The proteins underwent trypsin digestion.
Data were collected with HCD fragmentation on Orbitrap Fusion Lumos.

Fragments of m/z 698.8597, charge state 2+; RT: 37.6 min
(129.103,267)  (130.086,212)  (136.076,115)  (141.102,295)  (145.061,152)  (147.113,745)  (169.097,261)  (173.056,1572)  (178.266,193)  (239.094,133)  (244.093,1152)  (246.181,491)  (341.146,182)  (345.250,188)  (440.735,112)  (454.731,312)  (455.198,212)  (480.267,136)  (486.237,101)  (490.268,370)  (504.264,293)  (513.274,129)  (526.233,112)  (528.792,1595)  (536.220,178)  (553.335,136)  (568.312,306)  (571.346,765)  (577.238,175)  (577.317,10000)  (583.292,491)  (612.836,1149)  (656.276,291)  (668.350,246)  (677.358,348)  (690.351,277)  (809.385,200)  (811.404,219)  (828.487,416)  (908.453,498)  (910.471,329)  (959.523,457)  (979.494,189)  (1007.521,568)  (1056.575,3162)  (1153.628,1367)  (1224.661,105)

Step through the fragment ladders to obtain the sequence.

For the precursor at m/z 698.8597 in charge state 2+, the neutral mass is 1395.705 Da.

y series, read from the C-terminus, beginning at water plus a proton (19.018):
y1 147.113: +128.095 = K
y2 246.181: +99.068 = V
y3 345.250: +99.069 = V
y5 571.346: +226.096 = a gap (could be E + P, in either order)
y7 828.487: +257.141 = a gap (could be E + K, or R + T, in either order)
y8 959.523: +131.036 = M
y9 1056.575: +97.052 = P
y10 1153.628: +97.053 = P
y11 1224.661: +71.033 = A
The gap from the last y ion to the whole peptide (MH+) is 172.05, which corresponds to a gap (could be D + G, in either order)

b ladder from the N-terminus, baseline proton = 1.007:
b(n) 173.056: +172.049 = a gap (could be D + G, in either order)
b(n) 244.093: +71.037 = A
b(n) 341.146: +97.053 = P

That gives [gap 172.049]APPM[gap 257.141][gap 226.096]VVK; these steps do not settle the rest.

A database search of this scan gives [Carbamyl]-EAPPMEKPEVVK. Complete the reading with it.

- [Carbamyl]-E: calculated 172.048, observed 172.049
- EK: calculated 257.138, observed 257.141
- PE: calculated 226.095, observed 226.096
Its calculated mass is 1395.707 Da, and the precursor gives 1395.705.

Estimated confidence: 90%
Annotated peaks:
* 129.103 = y1-H2O
* 130.086 = y1-NH3
* 141.102 = int(AP-CO)
* 145.061 = a1
* 147.113 = y1
* 169.097 = int(AP)
* 173.056 = b1
* 244.093 = b2
* 246.181 = y2
* 341.146 = b3
* 345.250 = y3
* 455.198 = int(PPME)
* 480.267 = y8++
* 486.237 = int(PMEK)
* 528.792 = y9++
* 553.335 = y5-H2O
* 568.312 = y10-H2O++
* 571.346 = y5
* 577.317 = y10++
* 583.292 = int(PPMEK)
* 612.836 = y11++
* 690.351 = p-NH3++
* 828.487 = y7
* 959.523 = y8
* 1056.575 = y9
* 1153.628 = y10
* 1224.661 = y11